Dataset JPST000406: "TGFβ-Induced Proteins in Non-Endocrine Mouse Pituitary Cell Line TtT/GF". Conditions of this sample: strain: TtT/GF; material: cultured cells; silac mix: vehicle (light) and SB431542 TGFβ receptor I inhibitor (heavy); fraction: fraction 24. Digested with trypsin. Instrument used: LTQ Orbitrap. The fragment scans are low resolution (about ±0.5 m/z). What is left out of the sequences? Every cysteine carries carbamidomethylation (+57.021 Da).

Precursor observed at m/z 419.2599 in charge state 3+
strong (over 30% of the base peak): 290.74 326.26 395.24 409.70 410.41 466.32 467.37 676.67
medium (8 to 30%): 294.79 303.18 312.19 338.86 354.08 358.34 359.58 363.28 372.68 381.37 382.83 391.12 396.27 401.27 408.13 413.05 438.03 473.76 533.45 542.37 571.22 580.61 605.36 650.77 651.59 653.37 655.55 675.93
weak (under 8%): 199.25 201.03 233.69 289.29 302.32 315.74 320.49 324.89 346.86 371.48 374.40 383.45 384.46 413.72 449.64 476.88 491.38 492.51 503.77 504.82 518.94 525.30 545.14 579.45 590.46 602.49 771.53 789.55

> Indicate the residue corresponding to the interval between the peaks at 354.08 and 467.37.
gap=113.29; residue=leucine or isoleucine (L/I); residue mass=113.08

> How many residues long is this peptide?
A total of 11 residues.

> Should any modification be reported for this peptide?
Yes. The peptide carries the following: a heavy SILAC label on K2 and a heavy SILAC label on K11.

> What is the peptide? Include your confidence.
1. LK(+6)DLEALLNSK(+6) (99%)

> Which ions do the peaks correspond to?
354.08: y3+
467.37: y4+
580.61: y5+
290.74: y5++
651.59: y6+
326.26: y6++
391.12: y7++
363.28: b3+
605.36: b5+
303.18: b5++
676.67: b6+
338.86: b6++
789.55: b7+
395.24: b7++
771.53: b7-H2O+

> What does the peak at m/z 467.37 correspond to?
You are looking at y4+ at m/z 467.37, which corresponds to the last 4 residues (LNSK), charge 1+.